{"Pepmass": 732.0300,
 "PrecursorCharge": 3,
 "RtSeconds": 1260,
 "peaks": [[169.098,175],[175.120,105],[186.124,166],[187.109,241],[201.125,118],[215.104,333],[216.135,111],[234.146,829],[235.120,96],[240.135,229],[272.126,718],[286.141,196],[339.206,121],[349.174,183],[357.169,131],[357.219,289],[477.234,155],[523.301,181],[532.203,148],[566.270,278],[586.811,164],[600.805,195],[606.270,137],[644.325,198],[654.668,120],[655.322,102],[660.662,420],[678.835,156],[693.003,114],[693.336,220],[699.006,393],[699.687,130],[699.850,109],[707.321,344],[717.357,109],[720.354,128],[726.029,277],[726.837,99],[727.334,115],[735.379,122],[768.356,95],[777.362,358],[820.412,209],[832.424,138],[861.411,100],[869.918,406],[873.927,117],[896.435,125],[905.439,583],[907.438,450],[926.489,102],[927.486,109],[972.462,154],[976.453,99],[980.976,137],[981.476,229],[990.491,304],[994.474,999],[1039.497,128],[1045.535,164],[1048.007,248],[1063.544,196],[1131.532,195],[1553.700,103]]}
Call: VDGLAK[+57.0215]TSSFHSSLTEQDSK (90%)
Molecular formula: C92H148N26O36
Calculated mass: 2193.0550 Da
Precursor mass error: +6.0 ppm
Share of listed intensity explained: 75%
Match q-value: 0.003
Order not fixed by the main ion series: S8-F10, S19-K20
Fragment ions:
ion	m/z
a2	187.11
int(SL)	201.13
b2	215.10
y2-H2O	216.14
y2	234.15
b3	272.13
int(DGL)	286.14
y3	349.17
y4	477.23
y10(2+)	566.27
b11(2+)	600.81
y5	606.27
b12(2+)	644.33
y18(3+)	660.66
b13-H2O(2+)	678.84
y19(3+)	699.01
y6	707.32
p-H2O(3+)	726.03
y13(2+)	726.84
y13(2+) 13C	727.33
b14-H2O(2+)	735.38
y14-H2O(2+)	768.36
y14(2+)	777.36
y7	820.41
y15-NH3(2+)	861.41
y15(2+)	869.92
y16-H2O(2+)	896.44
y16(2+)	905.44
y8	907.44
b18-NH3(2+)	972.46
b18(2+)	980.98
b18(2+) 13C	981.48
y18(2+)	990.49
y9	994.47
y19-NH3(2+)	1039.50
b10-H2O	1045.54
y19(2+)	1048.01
b10	1063.54
y10	1131.53

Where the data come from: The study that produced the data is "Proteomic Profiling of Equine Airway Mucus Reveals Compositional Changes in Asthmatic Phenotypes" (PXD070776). The sample under study is from Equus caballus. Recorded for this sample: material: airway mucus from bronchoalveolar lavage fluid; extract: Alcian Blue precipitated mucus pellet, FASP tryptic digest. The protein sample was treated with trypsin for digestion. Instrument: Q Exactive HF; fragmentation: HCD.